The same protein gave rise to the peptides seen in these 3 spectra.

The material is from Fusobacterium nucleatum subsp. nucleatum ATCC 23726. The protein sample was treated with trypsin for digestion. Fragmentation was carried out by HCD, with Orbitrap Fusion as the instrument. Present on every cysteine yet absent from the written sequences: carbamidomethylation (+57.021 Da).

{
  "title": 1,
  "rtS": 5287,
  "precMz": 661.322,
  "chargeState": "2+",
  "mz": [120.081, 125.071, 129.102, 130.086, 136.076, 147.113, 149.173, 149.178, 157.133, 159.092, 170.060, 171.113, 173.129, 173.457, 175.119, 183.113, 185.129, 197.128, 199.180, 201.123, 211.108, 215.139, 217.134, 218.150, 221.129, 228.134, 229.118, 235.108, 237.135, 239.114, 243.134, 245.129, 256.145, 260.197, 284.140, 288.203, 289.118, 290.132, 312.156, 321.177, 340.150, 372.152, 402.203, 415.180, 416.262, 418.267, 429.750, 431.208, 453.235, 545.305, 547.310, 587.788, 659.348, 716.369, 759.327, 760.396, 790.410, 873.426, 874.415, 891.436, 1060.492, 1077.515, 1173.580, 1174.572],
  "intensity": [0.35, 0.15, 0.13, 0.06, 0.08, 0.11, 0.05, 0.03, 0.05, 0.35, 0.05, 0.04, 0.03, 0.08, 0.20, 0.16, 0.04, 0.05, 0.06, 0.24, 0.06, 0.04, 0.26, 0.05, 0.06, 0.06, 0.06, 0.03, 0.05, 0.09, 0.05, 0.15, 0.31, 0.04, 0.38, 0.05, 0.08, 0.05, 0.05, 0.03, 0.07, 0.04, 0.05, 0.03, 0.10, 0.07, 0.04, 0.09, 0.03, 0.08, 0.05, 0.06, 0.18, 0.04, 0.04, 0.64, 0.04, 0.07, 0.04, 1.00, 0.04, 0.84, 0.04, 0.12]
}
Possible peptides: {"FPWMTNEQIR": 0.99}
Fragment assignments: 120.08 is immonium F | 159.09 is immonium W | 175.12 is y1 | 217.13 is a2 | 245.13 is b2 | 256.15 is PW-28 internal | 284.14 is PW internal | 288.20 is y2 | 372.15 is NEQ internal | 415.18 is PWM internal | 416.26 is y3 | 431.21 is b3 | 545.31 is y4 | 587.79 is y9^2 | 659.35 is y5 | 759.33 is b6-18 | 760.40 is y6 | 873.43 is y7-18 | 874.42 is y7-17 | 891.44 is y7 | 1060.49 is y8-17 | 1077.52 is y8 | 1174.57 is y9

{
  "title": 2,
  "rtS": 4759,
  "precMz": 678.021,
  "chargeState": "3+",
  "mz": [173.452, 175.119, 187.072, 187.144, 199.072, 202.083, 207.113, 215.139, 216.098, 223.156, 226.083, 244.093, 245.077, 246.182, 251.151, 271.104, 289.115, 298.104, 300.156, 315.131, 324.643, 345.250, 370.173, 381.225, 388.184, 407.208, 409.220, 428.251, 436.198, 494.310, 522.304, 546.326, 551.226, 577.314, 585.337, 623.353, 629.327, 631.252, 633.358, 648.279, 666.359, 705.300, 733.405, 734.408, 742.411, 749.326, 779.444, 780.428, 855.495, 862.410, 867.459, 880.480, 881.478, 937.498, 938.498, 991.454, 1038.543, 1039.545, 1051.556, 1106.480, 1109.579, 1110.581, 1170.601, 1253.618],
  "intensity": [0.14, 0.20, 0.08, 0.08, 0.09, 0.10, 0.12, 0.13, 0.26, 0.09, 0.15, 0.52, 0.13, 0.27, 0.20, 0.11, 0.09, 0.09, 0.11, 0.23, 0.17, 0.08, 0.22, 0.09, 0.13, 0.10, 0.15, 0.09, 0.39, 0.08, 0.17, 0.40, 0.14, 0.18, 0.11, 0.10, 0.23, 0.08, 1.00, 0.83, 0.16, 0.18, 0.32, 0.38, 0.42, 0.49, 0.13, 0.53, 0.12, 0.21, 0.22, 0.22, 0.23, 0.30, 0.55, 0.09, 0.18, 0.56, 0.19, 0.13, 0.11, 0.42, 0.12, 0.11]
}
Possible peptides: {"SGLGTLHLTGNNSFSGGSVVK": 0.99}
Fragment assignments: 246.18 is y2 | 289.12 is SGGS internal | 345.25 is y3 | 409.22 is GTLH internal | 546.33 is y6 | 633.36 is y7 | 666.36 is b7 | 779.44 is b8 | 780.43 is y8 | 867.46 is y9 | 1051.56 is b11 | 1253.62 is y13
Probable second peptide in the scan: NSKGEILLADEITPDTCR, charge 3, m/z 678.01; its peaks: 175.12 is y1 | 202.08 is b2 | 436.20 is y3 | 551.23 is y4 | 629.33 is b6 | 648.28 is y5 | 742.41 is b7 | 749.33 is y6 | 855.50 is b8 | 862.41 is y7 | 991.45 is y8 | 1106.48 is y9 | 1170.60 is b11

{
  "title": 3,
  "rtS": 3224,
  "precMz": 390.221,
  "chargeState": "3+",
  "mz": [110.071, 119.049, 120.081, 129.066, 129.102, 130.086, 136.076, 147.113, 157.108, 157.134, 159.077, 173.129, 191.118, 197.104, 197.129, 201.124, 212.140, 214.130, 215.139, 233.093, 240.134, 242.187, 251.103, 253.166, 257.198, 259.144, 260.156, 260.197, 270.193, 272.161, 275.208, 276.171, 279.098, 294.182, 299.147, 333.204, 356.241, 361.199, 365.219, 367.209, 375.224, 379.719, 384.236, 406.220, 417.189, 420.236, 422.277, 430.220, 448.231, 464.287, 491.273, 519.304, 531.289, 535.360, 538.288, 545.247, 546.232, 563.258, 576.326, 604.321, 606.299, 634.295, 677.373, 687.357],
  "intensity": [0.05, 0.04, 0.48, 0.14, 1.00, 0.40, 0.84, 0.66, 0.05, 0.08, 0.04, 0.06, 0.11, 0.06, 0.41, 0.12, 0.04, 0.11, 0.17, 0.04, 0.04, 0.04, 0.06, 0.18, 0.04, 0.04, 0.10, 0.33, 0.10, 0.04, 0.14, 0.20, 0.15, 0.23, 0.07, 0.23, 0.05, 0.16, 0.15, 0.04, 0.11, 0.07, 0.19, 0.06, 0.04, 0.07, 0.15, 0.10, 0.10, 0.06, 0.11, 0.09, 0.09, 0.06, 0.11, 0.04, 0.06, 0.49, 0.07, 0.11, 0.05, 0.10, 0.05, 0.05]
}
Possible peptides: {"IRNYGTVAFK": 0.99}
Fragment assignments: 120.08 is immonium F | 129.10 is y1-18 | 130.09 is y1-17 | 136.08 is immonium Y | 147.11 is y1 | 253.17 is b2-17 | 270.19 is b2 | 272.16 is TVA internal | 276.17 is y2-18 | 294.18 is y2 | 356.24 is a3 | 365.22 is y3 | 367.21 is b3-17 | 384.24 is b3 | 464.29 is y4 | 576.33 is a5 | 604.32 is b5 | 687.36 is b6-18

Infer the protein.
Peptidase S8/S53 domain-containing protein (HMPREF0397_0469, D5RB84).

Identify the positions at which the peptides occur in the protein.
FPWMTNEQIR (442-451), SGLGTLHLTGNNSFSGGSVVK (538-558), IRNYGTVAFK (613-622).

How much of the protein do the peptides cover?
Of 700 residues, they cover 41 (6%).